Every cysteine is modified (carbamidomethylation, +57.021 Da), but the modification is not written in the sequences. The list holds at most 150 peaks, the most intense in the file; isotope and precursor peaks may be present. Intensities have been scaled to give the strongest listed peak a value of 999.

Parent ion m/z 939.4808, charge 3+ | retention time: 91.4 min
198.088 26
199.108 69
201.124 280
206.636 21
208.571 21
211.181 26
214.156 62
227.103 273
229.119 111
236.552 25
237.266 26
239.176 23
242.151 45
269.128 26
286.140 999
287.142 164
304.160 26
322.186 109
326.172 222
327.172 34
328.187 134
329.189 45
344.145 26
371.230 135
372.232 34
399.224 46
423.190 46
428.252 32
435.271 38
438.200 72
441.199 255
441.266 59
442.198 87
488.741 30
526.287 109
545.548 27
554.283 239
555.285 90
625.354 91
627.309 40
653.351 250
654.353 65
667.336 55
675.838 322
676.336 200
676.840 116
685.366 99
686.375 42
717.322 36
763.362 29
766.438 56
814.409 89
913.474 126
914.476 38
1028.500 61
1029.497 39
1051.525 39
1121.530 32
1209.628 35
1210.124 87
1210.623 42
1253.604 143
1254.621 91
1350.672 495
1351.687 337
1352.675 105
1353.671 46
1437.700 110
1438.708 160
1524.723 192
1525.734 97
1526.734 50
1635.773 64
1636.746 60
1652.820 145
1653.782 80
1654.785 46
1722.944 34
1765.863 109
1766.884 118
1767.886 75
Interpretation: GLDIPEVDLVIQSSPPQDVESYIHR[Label:13C(6)15N(4)] (99%)
Mass error: -2.2 ppm; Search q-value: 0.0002; Taxon: Homo sapiens; Order taken from the database: G1-D3, P5-V10, I11-Q12, P16-Q17, S21-Y22, H24-R25
Fragment assignments:
m/z 199.11: int(PE-CO)
m/z 201.12: int(LD-CO)
m/z 214.16: int(IQ-CO)
m/z 227.10: int(PE)
m/z 229.12: int(LD)
m/z 242.15: int(IQ)
m/z 286.14: b3
m/z 287.14: b3 M+1
m/z 322.19: y2
m/z 326.17: int(DIP)
m/z 327.17: int(DIP) M+1
m/z 328.19: int(VDL)
m/z 329.19: int(VDL) M+1
m/z 344.15: int(EVD)
m/z 371.23: a4
m/z 372.23: a4 M+1
m/z 399.22: b4
m/z 428.25: int(VIQS)
m/z 435.27: y3
m/z 438.20: int(PPQD)
m/z 441.20: int(PEVD)
m/z 442.20: int(PEVD) M+1
m/z 554.28: int(PEVDL)
m/z 555.29: int(PEVDL) M+1
m/z 627.31: y10^2
m/z 653.35: int(PEVDLV)
m/z 654.35: int(PEVDLV) M+1
m/z 675.84: y11^2
m/z 676.34: y11^2 M+1
m/z 676.84: y11^2 M+2
m/z 685.37: y5
m/z 686.38: y5 M+1
m/z 814.41: y6
m/z 913.47: y7
m/z 914.48: y7 M+1
m/z 1028.50: y8
m/z 1029.50: y8 M+1
m/z 1209.63: y21^2
m/z 1210.12: y21^2 M+1
m/z 1210.62: y21^2 M+2
m/z 1253.60: y10
m/z 1350.67: y11
m/z 1351.69: y11 M+1
m/z 1437.70: y12
m/z 1438.71: y12 M+1
m/z 1524.72: y13
m/z 1525.73: y13 M+1
m/z 1526.73: y13 M+2
m/z 1635.77: y14-NH3
m/z 1765.86: y15

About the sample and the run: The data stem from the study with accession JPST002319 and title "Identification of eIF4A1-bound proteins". The material is from Homo sapiens. The study identifies proteins bound to the translation initiation factor eIF4A1 in HEK293 cells. Lysates from unlabelled naive cells and heavy-labelled cells expressing SBP-tagged eIF4A1 were subjected to streptavidin pulldown and pooled for a single SILAC LC-MS/MS analysis. Sample details: strain: HEK293; material: cells; extract: streptavidin pulldown; silac mix: light naive cells vs heavy SBP-tagged eIF4A1-expressing cells. Proteolysis was carried out with trypsin. Acquired on Q Exactive.